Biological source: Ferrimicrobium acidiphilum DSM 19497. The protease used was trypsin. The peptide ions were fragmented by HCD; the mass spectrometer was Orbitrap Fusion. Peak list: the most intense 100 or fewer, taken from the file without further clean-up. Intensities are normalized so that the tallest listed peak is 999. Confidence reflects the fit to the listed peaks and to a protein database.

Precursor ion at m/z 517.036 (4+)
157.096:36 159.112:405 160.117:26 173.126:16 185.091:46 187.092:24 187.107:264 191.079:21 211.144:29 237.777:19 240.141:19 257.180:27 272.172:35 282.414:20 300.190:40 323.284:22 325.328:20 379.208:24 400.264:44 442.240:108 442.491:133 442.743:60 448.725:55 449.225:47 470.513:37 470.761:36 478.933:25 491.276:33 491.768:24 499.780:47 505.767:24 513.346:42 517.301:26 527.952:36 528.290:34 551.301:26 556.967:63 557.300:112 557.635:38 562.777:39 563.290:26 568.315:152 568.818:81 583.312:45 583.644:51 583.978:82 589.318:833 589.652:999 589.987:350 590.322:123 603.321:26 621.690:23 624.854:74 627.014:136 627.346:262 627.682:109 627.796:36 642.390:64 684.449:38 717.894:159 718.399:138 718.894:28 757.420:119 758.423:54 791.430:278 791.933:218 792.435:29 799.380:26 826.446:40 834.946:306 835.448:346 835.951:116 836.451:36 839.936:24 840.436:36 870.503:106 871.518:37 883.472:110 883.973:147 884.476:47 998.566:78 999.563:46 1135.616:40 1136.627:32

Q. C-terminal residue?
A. Arginine, written R.

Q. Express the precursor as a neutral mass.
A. From (m/z − 1.00728) × 4 we get 2064.115 Da.

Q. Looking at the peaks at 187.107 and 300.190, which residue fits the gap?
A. They sit 113.083 apart, and that matches leucine or isoleucine (L/I) (residue mass 113.084).

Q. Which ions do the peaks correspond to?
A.
y2 272.172
y3 400.264
y4 513.346
y4^2+ 257.180
y5 642.390
y6 757.420
y6^2+ 379.208
y7 870.503
y8 998.566
y8^2+ 499.780
y9 1135.616
y9^2+ 568.315
y10^2+ 624.854
y11^2+ 717.894
y11^3+ 478.933
y12^2+ 791.430
y12^3+ 527.952
y13^2+ 834.946
y13^3+ 556.967
y14^2+ 883.472
y14^3+ 589.318
y14^4+ 442.240
y15^3+ 627.014
y15^4+ 470.513
b2 187.107
b3 300.190
y8-NH3^2+ 491.276
y13-NH3^2+ 826.446
a2 159.112
internal-PS-CO 157.096
internal-PS 185.091
internal-LP 211.144
a2 13C 160.117
y14^4+ 13C 442.491
y14^4+ 13C2 442.743
y15^4+ 13C 470.761
y12^3+ 13C 528.290
y13^3+ 13C 557.300
y13^3+ 13C2 557.635
y9^2+ 13C 568.818
y14^3+ 13C 589.652
y14^3+ 13C2 589.987
y14^3+ 13C3 590.322
y15^3+ 13C 627.346
y15^3+ 13C2 627.682
y11^2+ 13C 718.399
y11^2+ 13C2 718.894
y6 13C 758.423
y12^2+ 13C 791.933
y12^2+ 13C2 792.435
y13^2+ 13C 835.448
y13^2+ 13C2 835.951
y13^2+ 13C3 836.451
y14^2+ 13C 883.973
y14^2+ 13C2 884.476
y8 13C 999.563
y9 13C 1136.627

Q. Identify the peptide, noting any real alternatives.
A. SVLPSFWLHQIDEIKPR
Chance of being right: 0.99
Alternative assignments: -